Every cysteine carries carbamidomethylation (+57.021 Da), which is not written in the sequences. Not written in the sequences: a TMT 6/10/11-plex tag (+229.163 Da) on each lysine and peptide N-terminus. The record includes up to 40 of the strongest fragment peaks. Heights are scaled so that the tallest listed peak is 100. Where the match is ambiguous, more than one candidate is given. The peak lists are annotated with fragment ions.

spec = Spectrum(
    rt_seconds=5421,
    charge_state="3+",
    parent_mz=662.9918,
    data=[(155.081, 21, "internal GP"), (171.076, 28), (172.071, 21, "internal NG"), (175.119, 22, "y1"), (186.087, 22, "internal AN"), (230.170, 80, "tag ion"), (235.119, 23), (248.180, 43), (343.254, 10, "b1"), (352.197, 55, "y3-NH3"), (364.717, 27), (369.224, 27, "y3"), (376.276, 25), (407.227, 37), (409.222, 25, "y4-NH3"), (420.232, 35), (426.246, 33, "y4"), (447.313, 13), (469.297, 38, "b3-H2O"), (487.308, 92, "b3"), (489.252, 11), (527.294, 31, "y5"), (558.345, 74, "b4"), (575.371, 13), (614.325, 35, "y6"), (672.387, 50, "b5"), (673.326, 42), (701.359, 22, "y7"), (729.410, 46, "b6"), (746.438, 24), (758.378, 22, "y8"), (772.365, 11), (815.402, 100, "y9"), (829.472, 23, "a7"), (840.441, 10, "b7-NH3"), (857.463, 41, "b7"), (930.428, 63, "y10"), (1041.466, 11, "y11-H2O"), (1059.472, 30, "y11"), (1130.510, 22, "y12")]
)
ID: LGSANGQAEDGGSSTGPPR
How sure: 99%
Also possible: none close
Modified residues: only the fixed ones
From protein: Rho guanine nucleotide exchange factor 18 (ARHGEF18, Q6ZSZ5)
Protein's organism: Homo sapiens
Termini: one end was not made by the enzyme
Order taken from the database: G2-S3

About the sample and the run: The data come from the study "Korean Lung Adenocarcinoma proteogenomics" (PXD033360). Sample from Homo sapiens. Conditions of this sample: material: lung tissue; clinical group: never-smoker lung adenocarcinoma without EGFR or ALK alteration; extract: tryptic peptides, high-pH reversed-phase fraction, global proteome; fraction: 2. Digestion enzyme: trypsin. Instrument = Q Exactive; fragmentation = HCD.